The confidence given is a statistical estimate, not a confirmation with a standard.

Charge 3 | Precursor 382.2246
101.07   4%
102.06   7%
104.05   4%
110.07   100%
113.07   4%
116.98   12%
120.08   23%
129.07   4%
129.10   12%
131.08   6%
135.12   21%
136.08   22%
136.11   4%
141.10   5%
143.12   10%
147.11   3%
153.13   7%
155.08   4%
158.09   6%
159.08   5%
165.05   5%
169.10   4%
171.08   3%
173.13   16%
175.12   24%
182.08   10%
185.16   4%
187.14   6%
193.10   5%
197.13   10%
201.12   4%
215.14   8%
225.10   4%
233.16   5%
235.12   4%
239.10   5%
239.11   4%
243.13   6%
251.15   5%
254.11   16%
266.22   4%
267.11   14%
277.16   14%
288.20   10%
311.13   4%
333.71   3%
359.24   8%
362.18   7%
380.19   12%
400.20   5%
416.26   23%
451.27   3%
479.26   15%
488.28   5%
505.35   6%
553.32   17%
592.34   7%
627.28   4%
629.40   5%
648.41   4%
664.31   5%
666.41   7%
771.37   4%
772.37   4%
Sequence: HELVLHQLR - 0.99
Elemental formula: C51H85N17O13
Calculated monoisotopic mass: 1143.6513 Da
Mass error: +0.6 ppm
Backbone bonds with an ion: 7 of 8
Precursor neutral mass: 1143.652 Da
Specificity: one end was not made by the enzyme
Stretches of unproven order: H1-E2
Peak assignments:
101.07   4% "Imm-Q"
102.06   7% "Imm-E"
104.05   4% "n/a"
110.07   100% "Imm-H"
113.07   4% "n/a"
116.98   12% "n/a"
120.08   23% "n/a"
129.07   4% "n/a"
129.10   12% "n/a"
131.08   6% "n/a"
135.12   21% "n/a"
136.08   22% "n/a"
136.11   4% "n/a"
141.10   5% "n/a"
143.12   10% "n/a"
147.11   3% "n/a"
153.13   7% "n/a"
155.08   4% "n/a"
158.09   6% "y1-NH3"
159.08   5% "n/a"
165.05   5% "n/a"
169.10   4% "n/a"
171.08   3% "n/a"
173.13   16% "n/a"
175.12   24% "y1"
182.08   10% "n/a"
185.16   4% "n/a"
187.14   6% "n/a"
193.10   5% "n/a"
197.13   10% "n/a"
201.12   4% "n/a"
215.14   8% "int(EL-CO)"
225.10   4% "n/a"
233.16   5% "n/a"
235.12   4% "n/a"
239.10   5% "n/a"
239.11   4% "a2"
243.13   6% "int(EL)"
251.15   5% "int(LH)"
254.11   16% "n/a"
266.22   4% "n/a"
267.11   14% "b2"
277.16   14% "y4(2+)"
288.20   10% "y2"
311.13   4% "n/a"
333.71   3% "y5(2+)"
359.24   8% "n/a"
362.18   7% "b3-H2O"
380.19   12% "b3"
400.20   5% "n/a"
416.26   23% "y3"
451.27   3% "a4"
479.26   15% "b4"
488.28   5% "n/a"
505.35   6% "n/a"
553.32   17% "y4"
592.34   7% "b5"
627.28   4% "n/a"
629.40   5% "n/a"
648.41   4% "n/a"
664.31   5% "n/a"
666.41   7% "y5"
771.37   4% "n/a"
772.37   4% "n/a"

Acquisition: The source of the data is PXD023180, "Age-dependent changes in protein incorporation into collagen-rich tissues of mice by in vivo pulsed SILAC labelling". Species sampled: Mus musculus. The sample: treatment: pulsed SILAC heavy lysine diet. Proteolytic enzyme: trypsin. MS/MS fragmentation: HCD.